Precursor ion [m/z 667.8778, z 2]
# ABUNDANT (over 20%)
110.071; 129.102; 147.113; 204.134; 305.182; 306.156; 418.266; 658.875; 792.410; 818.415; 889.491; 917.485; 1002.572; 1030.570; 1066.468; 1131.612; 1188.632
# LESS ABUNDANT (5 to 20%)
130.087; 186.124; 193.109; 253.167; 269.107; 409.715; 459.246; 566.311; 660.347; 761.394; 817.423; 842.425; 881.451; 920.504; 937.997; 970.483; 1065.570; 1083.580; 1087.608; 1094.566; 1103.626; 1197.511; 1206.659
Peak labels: 129.102 = y1-H2O, 130.087 = y1-NH3, 147.113 = y1, 186.124 = y2-H2O, 204.134 = y2, 253.167 = b2-NH3, 305.182 = y3, 409.715 = b7++, 418.266 = y4, 459.246 = b8++, 566.311 = b10++, 658.875 = prec-H2O++, 660.347 = b5, 761.394 = b6, 818.415 = b7, 889.491 = a8, 917.485 = b8, 1002.572 = a9, 1030.570 = b9, 1103.626 = a10, 1131.612 = b10, 1188.632 = b11
Assignment: IRNEFTGVLTGK
Confidence: near certain
Modifications: none | Formula: C59H99N17O18 | Calculated monoisotopic mass: 1333.7354 Da | Precursor error: +4.2 ppm | Matched intensity: 74% | Bond coverage: 7 of 11 | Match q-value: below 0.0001 | Species: Akkermansia muciniphila | Order not fixed by the main ion series: I1-F5
Probably mixed in: KLQEDIDQIKSATEVASK, 3+, precursor 668.36. Ions: 792.410 = y8, 842.425 = b7, 920.504 = y9, 970.483 = b8

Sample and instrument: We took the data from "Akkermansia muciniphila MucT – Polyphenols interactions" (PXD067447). Sample from Akkermansia muciniphila ATCC BAA-835. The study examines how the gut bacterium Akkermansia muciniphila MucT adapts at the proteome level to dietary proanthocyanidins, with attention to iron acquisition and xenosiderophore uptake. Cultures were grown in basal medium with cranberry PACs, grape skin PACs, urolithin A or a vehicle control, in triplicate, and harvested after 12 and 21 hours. Experimental condition: strain: MucT (ATCC BAA-835); material: cells; medium: basal medium; treatment: vehicle control; time: 12 h. The protease here was trypsin. Fragment spectra were generated by HCD and measured on Orbitrap Exploris 480.